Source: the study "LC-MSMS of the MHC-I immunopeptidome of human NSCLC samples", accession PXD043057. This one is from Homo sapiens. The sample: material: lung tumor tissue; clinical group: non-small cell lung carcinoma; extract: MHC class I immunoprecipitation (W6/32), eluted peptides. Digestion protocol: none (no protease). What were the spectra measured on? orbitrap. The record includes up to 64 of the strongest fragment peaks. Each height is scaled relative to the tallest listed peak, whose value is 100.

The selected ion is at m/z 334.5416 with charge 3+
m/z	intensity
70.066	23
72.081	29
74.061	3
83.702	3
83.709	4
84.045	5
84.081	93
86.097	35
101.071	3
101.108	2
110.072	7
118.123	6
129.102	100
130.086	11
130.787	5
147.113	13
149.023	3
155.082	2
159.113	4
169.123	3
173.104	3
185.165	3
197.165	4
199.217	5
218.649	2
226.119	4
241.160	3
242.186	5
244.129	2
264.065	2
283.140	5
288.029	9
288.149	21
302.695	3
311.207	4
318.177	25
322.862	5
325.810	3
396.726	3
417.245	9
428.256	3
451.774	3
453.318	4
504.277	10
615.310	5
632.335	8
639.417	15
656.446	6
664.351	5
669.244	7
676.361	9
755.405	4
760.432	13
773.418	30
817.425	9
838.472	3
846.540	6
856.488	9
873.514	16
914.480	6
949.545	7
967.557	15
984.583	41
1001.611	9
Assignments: [(147.113, "y1 +K"), (74.061, "y1²⁺"), (318.177, "y3 +GN"), (417.245, "y4 +V"), (504.277, "y5 +S"), (632.335, "y6 +Q"), (760.432, "y7 +K"), (873.514, "y8 +I"), (242.186, "b2 +KI"), (428.256, "b8²⁺"), (129.102, "y1-H2O"), (130.086, "y1-NH3"), (244.129, "y2-NH3"), (615.310, "y6-NH3"), (856.488, "y8-NH3"), (241.160, "b4-NH3²⁺"), (838.472, "b8-NH3"), (101.108, "a1"), (1001.611, "parent"), (72.081, "immonium V"), (84.045, "immonium Q-NH3"), (84.081, "immonium K-NH3"), (86.097, "immonium L/I"), (101.071, "immonium Q")]
Sequence: KIKQSVGNK - very strong
Modified residues: none
Formula: C43H80N14O13
Bonds covered: 7 of 8
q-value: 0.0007
Protein: Exosome complex component 10 (EXOSC10, Q01780)
Protein positions: 857-865
Species: Homo sapiens
Precursor neutral mass: 1000.603 Da
Order not fixed by the main ion series: G7-N8